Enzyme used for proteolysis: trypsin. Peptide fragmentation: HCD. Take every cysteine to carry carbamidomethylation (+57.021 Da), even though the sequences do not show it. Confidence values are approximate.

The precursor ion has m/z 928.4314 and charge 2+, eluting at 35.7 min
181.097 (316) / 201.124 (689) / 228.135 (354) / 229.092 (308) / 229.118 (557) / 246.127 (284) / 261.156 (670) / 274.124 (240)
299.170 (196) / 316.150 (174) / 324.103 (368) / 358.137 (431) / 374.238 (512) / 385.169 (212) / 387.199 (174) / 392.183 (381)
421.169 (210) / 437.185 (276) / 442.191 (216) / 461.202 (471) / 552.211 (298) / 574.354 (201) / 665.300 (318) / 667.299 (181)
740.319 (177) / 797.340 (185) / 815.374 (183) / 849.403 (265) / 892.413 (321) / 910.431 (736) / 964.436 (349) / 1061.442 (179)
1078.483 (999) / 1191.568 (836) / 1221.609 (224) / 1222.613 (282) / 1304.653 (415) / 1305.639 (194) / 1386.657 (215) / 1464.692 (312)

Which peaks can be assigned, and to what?
261.156 (y2 +NK), 374.238 (y3 +I), 574.354 (y5 +SI), 849.403 (y7 +CD), 964.436 (y8 +D), 1078.483 (y9 +N), 1191.568 (y10 +I), 1304.653 (y11 +L), 1464.692 (y12 +C), 229.118 (b2 +DL), 392.183 (b3 +Y), 552.211 (b4 +C), 665.300 (b5 +L), 892.413 (b7 +IN), 1061.442 (y9-NH3), 201.124 (a2), 228.135 (internal IN), 246.127 (internal CL-CO), 274.124 (internal CL), 316.150 (internal DSI), 324.103 (internal YC), 437.185 (internal LYC)

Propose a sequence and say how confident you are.
DLYCLINDCDSIINK
Conf.: 99%
Next best: nothing close

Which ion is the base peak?
Ion y9 is the peak at m/z 1078.483: the last 9 residues (NDCDSIINK), charge 1+.

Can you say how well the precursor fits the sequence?
That is an error of -0.5 ppm, since the calculated m/z is 928.4319.

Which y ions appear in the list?
y2, y3, y5, y7, y8, y9, y10, y11 and y12.